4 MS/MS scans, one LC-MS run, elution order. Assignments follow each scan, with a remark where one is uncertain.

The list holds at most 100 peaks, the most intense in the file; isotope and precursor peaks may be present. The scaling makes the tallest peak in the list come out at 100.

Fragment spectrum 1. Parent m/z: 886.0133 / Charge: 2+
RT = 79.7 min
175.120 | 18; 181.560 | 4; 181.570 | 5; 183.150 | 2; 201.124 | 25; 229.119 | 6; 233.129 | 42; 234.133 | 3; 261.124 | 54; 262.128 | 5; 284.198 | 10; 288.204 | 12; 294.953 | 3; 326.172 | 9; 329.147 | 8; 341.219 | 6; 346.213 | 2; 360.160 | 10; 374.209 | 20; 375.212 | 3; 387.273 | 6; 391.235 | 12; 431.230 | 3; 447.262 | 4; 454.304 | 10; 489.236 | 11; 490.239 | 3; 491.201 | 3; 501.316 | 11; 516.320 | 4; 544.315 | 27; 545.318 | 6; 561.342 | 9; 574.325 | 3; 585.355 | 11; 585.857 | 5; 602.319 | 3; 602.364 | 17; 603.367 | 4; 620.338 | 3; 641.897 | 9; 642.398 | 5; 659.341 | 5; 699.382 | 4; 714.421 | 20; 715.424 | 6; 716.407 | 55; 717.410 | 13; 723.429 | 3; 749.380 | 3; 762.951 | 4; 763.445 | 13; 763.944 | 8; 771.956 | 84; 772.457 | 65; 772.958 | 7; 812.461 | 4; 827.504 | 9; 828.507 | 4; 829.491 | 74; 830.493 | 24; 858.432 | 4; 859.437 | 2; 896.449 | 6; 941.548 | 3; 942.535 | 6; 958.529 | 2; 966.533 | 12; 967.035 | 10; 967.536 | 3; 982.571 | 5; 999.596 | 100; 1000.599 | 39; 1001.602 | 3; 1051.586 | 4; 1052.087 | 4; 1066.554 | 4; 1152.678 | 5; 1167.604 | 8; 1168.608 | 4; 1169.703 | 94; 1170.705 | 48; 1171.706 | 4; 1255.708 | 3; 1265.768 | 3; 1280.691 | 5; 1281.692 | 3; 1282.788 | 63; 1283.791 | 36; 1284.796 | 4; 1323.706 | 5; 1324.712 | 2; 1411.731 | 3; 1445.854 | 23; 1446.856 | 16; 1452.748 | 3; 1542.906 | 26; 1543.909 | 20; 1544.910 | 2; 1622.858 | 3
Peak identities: y(1) +R 175.12, y(2) +I 288.20, y(3) +V 387.27, y(4) +N 501.32, y(5) +T 602.36, y(6) +N 716.41, y(7) +L 829.49, y(8) +K[+42.0106] 999.60, y(9) +K[+42.0106] 1169.70, y(9)(2+) 585.36, y(10) +L 1282.79, y(10)(2+) 641.90, y(11) +Y 1445.85, y(11)(2+) 723.43, y(12) +P 1542.91, y(12)(2+) 771.96, b(2) +DI 229.12, b(3) +P 326.17, b(4) +Y 489.24, b(5) +L 602.32, b(7) +K[+42.0106]K[+42.0106] 942.54, y(6)-17 699.38, y(7)-17 812.46, y(8)-17 982.57, y(9)-17 1152.68, y(10)-17 1265.77, y(11)-18(2+) 714.42, y(12)-18(2+) 762.95, y(12)-17(2+) 763.45, a(2) 201.12, a(5) 574.33, PY-28 internal 233.13, PY internal 261.12, LK[+42.0106] internal 284.20, K[+42.0106]K[+42.0106] internal 341.22, IPY internal 374.21, YLK[+42.0106] internal 447.26, LK[+42.0106]K[+42.0106] internal 454.30, PYLK[+42.0106] internal 544.32, PYLK[+42.0106]K[+42.0106]L internal 827.50, PY-28 internal 13C 234.13, PY internal 13C 262.13, IPY internal 13C 375.21, b(4) 13C 490.24, PYLK[+42.0106] internal 13C 545.32, y(9)(2+) 13C 585.86, y(5) 13C 603.37, y(10)(2+) 13C 642.40, y(6) 13C 717.41, y(12)-17(2+) 13C 763.94, y(12)(2+) 13C 772.46, y(12)(2+) 13C2 772.96, PYLK[+42.0106]K[+42.0106]L internal 13C 828.51, y(7) 13C 830.49, y(8) 13C 1000.60, y(8) 13C2 1001.60, y(9) 13C 1170.71, y(9) 13C2 1171.71, y(10) 13C 1283.79, y(10) 13C2 1284.80, y(11) 13C 1446.86, y(12) 13C 1543.91, y(12) 13C2 1544.91
Suggested sequence: DIPYLK[+42.0106]K[+42.0106]LNTNVIR - very likely, 90%
Backbone bonds with an ion: 12 of 13
From protein: 1,3-beta-glucanosyltransferase GAS1 (GAS1, P22146)
Order not fixed by the main ion series: D1-I2

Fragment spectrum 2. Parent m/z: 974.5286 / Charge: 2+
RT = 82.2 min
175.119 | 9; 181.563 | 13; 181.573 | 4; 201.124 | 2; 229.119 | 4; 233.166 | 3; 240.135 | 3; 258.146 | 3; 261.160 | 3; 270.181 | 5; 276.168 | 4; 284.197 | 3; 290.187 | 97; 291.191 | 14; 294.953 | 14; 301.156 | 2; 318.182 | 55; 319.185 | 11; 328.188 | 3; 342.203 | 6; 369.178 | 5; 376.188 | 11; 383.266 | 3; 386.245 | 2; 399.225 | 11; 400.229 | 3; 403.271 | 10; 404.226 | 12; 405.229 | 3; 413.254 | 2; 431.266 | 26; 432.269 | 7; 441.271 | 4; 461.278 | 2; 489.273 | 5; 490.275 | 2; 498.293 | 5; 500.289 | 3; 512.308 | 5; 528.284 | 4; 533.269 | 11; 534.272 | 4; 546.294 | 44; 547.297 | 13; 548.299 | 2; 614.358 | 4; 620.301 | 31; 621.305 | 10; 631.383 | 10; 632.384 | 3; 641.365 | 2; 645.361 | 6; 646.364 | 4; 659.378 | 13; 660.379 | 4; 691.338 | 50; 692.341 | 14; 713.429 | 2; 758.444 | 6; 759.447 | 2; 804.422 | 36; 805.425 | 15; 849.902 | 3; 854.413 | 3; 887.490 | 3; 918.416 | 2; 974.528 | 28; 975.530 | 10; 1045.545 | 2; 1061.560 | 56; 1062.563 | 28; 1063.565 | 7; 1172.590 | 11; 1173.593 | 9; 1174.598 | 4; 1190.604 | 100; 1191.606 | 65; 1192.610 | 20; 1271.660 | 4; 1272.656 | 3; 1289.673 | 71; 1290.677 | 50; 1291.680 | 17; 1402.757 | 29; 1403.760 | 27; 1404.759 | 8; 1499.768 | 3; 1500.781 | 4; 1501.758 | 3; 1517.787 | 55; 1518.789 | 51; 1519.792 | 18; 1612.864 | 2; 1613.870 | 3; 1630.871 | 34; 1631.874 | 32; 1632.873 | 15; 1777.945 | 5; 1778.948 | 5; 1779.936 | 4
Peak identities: y(1) +R 175.12, y(2) +T 276.17, y(3) +Q 404.23, y(4) +E 533.27, y(5) +S 620.30, y(6) +A 691.34, y(7) +I 804.42, y(9) +SK[+42.0106] 1061.56, y(10) +E 1190.60, y(11) +V 1289.67, y(12) +L 1402.76, y(13) +D 1517.79, y(14) +I 1630.87, y(15) +F 1777.95, b(2) +K[+42.0106]F 318.18, b(3) +I 431.27, b(4) +D 546.29, b(5) +L 659.38, b(6) +V 758.44, b(7) +E 887.49, y(10)-18 1172.59, y(11)-18 1271.66, y(13)-18 1499.77, y(14)-18 1612.86, b(2)-17 301.16, b(3)-18 413.25, b(4)-18 528.28, b(5)-18 641.37, a(2) 290.19, a(3) 403.27, a(5) 631.38, p(2+) 974.53, ID-28 internal 201.12, ID internal 229.12, FI-28 internal 233.17, SK[+42.0106]-18 internal 240.14, SK[+42.0106] internal 258.15, FI internal 261.16, K[+42.0106]I internal 284.20, DLV internal 328.19, IDL internal 342.20, FID internal 376.19, IDLV internal 441.27, FIDL internal 489.27, a(2) 13C 291.19, b(2) 13C 319.19, y(3) 13C 405.23, b(3) 13C 432.27, FIDL internal 13C 490.28, y(4) 13C 534.27, b(4) 13C 547.30, b(4) 13C2 548.30, y(5) 13C 621.31, a(5) 13C 632.38, b(5) 13C 660.38, y(6) 13C 692.34, b(6) 13C 759.45, y(7) 13C 805.43, y(9) 13C 1062.56, y(9) 13C2 1063.57, y(10)-18 13C 1173.59, y(10)-18 13C2 1174.60, y(10) 13C 1191.61, y(10) 13C2 1192.61, y(11)-18 13C 1272.66, y(11) 13C 1290.68, y(11) 13C2 1291.68, y(12) 13C 1403.76, y(12) 13C2 1404.76, y(13)-18 13C 1500.78, y(13) 13C 1518.79, y(13) 13C2 1519.79, y(14)-18 13C 1613.87, y(14) 13C 1631.87, y(14) 13C2 1632.87, y(15) 13C 1778.95, y(15) 13C2 1779.94
Suggested sequence: K[+42.0106]FIDLVESK[+42.0106]IASEQTR - very likely, 90%
Backbone bonds with an ion: 14 of 15
From protein: Eukaryotic translation initiation factor 3 subunit A (RPG1, P38249)
Order not fixed by the main ion series: S8-K9

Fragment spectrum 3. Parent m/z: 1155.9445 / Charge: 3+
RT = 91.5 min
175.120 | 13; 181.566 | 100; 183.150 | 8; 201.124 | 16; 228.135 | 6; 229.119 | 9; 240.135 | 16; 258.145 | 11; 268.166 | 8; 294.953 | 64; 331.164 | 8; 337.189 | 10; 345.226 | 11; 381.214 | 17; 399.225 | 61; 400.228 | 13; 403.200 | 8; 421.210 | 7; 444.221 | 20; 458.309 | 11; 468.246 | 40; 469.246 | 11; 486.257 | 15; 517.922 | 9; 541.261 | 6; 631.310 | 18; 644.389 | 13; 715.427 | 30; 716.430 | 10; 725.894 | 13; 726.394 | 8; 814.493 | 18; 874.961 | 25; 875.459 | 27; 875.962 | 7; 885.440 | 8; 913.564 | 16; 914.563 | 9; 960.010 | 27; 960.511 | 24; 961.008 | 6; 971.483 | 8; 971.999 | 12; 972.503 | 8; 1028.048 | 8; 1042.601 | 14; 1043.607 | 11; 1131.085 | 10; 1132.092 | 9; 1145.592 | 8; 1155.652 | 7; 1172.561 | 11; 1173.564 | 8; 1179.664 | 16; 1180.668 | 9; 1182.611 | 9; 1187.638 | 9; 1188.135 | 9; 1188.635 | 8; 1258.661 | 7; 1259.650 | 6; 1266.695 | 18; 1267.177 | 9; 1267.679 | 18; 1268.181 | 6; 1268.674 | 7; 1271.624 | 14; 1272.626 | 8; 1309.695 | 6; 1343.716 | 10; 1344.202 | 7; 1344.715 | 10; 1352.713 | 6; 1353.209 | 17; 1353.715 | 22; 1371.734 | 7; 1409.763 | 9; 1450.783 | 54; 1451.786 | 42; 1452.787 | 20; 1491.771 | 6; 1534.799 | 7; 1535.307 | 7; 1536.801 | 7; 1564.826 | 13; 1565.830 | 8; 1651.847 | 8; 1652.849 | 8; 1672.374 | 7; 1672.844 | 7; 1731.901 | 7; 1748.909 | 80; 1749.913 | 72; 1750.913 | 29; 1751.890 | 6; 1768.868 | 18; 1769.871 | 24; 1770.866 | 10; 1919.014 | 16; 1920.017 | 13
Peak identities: y(1) +R 175.12, y(2) +K[+42.0106] 345.23, y(3) +I 458.31, y(4) +W 644.39, y(5) +A 715.43, y(6) +V 814.49, y(7) +V 913.56, y(8) +E 1042.60, y(9) +H 1179.66, y(10) +S 1266.70, y(12) +PS 1450.78, y(12)(2+) 725.89, y(13) +N 1564.83, y(14) +S 1651.85, y(15) +P 1748.91, y(15)(2+) 874.96, y(16) +K[+42.0106] 1919.01, y(16)(2+) 960.01, y(19)(2+) +NLD 1131.09, y(20)(2+) +I 1187.64, y(24)(2+) 1352.71, b(2) +DL 229.12, b(3) +K[+42.0106] 399.23, b(4) +S 486.26, y(15)-17 1731.90, y(24)-18(2+) 1343.72, y(24)-17(2+) 1344.20, b(3)-18 381.21, b(4)-18 468.25, b(5)-18 631.31, a(2) 201.12, IN internal 228.14, K[+42.0106]S-18 internal 240.14, K[+42.0106]S internal 258.15, K[+42.0106]P internal 268.17, SSGV internal 331.16, K[+42.0106]SY-18 internal 403.20, K[+42.0106]SY internal 421.21, b(3) 13C 400.23, b(4)-18 13C 469.25, y(5) 13C 716.43, y(12)(2+) 13C 726.39, y(15)(2+) 13C 875.46, y(15)(2+) 13C2 875.96, y(7) 13C 914.56, y(16)(2+) 13C 960.51, y(16)(2+) 13C2 961.01, y(8) 13C 1043.61, y(9) 13C 1180.67, y(20)(2+) 13C 1188.14, y(20)(2+) 13C2 1188.64, y(24)-17(2+) 13C 1344.72, y(24)(2+) 13C 1353.21, y(24)(2+) 13C2 1353.72, y(12) 13C 1451.79, y(12) 13C2 1452.79, y(13) 13C 1565.83, y(14) 13C 1652.85, y(15) 13C 1749.91, y(15) 13C2 1750.91, y(16) 13C 1920.02
Suggested sequence: DLK[+42.0106]SYISSGVINLDK[+42.0106]PSNPSSHEVVAWIK[+42.0106]R - very likely, 90%
Backbone bonds with an ion: 21 of 29
From protein: H/ACA ribonucleoprotein complex subunit CBF5 (CBF5, P33322)
Order not fixed by the main ion series: D1-L2, Y5-I6, S7-V10, N12-D14, P19-S20

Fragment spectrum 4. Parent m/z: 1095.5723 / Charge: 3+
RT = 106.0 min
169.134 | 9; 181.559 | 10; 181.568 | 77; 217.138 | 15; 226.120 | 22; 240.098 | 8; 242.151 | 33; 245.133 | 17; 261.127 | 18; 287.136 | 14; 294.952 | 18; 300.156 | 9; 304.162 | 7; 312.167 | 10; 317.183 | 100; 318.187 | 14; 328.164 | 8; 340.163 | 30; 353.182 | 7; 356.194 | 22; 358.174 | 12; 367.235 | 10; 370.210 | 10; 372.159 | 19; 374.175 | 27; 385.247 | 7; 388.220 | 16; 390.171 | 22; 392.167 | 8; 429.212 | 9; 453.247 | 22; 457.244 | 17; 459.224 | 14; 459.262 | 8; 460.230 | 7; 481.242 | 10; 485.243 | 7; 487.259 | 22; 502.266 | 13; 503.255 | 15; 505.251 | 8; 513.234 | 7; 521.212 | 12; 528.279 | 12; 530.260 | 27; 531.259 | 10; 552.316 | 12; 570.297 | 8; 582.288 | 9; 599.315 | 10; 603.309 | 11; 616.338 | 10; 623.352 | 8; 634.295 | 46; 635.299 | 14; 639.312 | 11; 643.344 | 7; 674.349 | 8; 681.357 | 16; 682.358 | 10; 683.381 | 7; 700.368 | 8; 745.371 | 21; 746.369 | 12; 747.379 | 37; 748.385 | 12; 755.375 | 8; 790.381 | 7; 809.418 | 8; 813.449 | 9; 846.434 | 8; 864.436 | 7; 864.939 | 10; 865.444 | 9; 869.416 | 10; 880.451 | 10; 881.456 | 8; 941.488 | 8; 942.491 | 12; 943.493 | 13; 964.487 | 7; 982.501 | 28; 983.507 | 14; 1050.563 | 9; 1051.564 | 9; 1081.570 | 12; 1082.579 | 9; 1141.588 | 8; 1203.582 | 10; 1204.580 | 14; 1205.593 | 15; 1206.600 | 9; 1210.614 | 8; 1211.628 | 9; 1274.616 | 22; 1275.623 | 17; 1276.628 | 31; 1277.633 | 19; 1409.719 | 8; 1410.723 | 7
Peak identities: y(2) +K[+42.0106]Q 317.18, y(3) +A 388.22, y(4) +N 502.27, y(5) +T 603.31, y(6) +A 674.35, y(8) +TA 846.43, b(2) +M[+15.9949]I 261.13, b(3) +E 390.17, b(4) +I 503.26, b(5) +M 634.30, b(6) +L 747.38, b(8) +PV 943.49, b(10) +FD 1205.59, b(11) +A 1276.63, y(2)-17 300.16, y(3)-18 370.21, y(9)-17 942.49, b(3)-18 372.16, b(4)-18 485.24, b(5)-64 570.30, b(6)-64 683.38, b(21)-17(2+) 1211.63, ATN internal 287.14, PQN internal 340.16, QNL internal 356.19, AATN internal 358.17, K[+42.0106]LT-18 internal 367.24, EIM internal 374.18, K[+42.0106]LT internal 385.25, PQNL internal 453.25, TNAK[+42.0106] internal 457.24, PVFD internal 459.22, IEIM internal 487.26, PVFDA internal 530.26, PQNLV internal 552.32, PQNLVE internal 681.36, y(2) 13C 318.19, PVFD internal 13C 460.23, PVFDA internal 13C 531.26, b(5) 13C 635.30, PQNLVE internal 13C 682.36, b(6) 13C 748.39, b(10) 13C 1206.60, b(11) 13C 1277.63
Suggested sequence: M[+15.9949]IEIMLPVFDAPQNLVEQAK[+42.0106]LTAATNAK[+42.0106]Q - likely, 75% or MIEIM[+15.9949]LPVFDAPQNLVEQAK[+42.0106]LTAATNAK[+42.0106]Q - long shot, 15%
Positional isomers that this scan does not fully resolve.
From protein: Pyruvate decarboxylase isozyme 1 (PDC1, P06169)

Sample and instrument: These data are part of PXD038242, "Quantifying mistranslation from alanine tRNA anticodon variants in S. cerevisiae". Sample source (organism): Saccharomyces cerevisiae. Bead-beating lysis, reduction/alkylation, LysC digestion (or Sulfo-NHS acetylation plus trypsin for Lys variants), C18 stage-tip desalting; C18 nanoLC 95-min gradient, Orbitrap Eclipse data-dependent HCD MS/MS. Sample conditions: material: cells; medium: medium lacking leucine and uracil. The proteins underwent trypsin digestion. Fragmentation: HCD; instrument: Orbitrap Eclipse.